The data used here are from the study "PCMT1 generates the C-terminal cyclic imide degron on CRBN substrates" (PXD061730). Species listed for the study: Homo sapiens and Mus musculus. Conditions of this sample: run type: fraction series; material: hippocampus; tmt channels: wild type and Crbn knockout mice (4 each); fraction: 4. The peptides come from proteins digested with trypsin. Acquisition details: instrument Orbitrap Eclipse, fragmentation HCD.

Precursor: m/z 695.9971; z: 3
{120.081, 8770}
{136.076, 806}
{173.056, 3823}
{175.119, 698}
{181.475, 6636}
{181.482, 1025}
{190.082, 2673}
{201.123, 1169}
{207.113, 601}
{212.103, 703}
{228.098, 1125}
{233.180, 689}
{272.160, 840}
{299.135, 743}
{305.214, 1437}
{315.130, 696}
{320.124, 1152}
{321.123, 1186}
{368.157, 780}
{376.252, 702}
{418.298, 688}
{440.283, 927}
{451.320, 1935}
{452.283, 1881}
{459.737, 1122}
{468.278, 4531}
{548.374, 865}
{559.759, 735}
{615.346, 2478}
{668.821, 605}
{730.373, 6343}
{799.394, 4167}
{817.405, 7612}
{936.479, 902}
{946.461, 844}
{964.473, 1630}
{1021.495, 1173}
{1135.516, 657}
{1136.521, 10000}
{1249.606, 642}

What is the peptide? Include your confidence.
{"(+304.21)-YFDSFGDLSSASAIMGN": 0.99}

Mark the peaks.
120.081 -> immonium F, 136.076 -> immonium Y, 173.056 -> y2-17, 190.082 -> y2, 201.123 -> internal LS, 272.160 -> internal SAI, 305.214 -> intact tag, 320.124 -> internal FGD, 321.123 -> y3, 440.283 -> a1, 468.278 -> b1, 615.346 -> b2, 730.373 -> b3, 799.394 -> b4-18, 817.405 -> b4, 936.479 -> a5, 946.461 -> b5-18, 964.473 -> b5, 1021.495 -> b6, 1136.521 -> b7, 1249.606 -> b8

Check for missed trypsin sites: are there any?
Zero.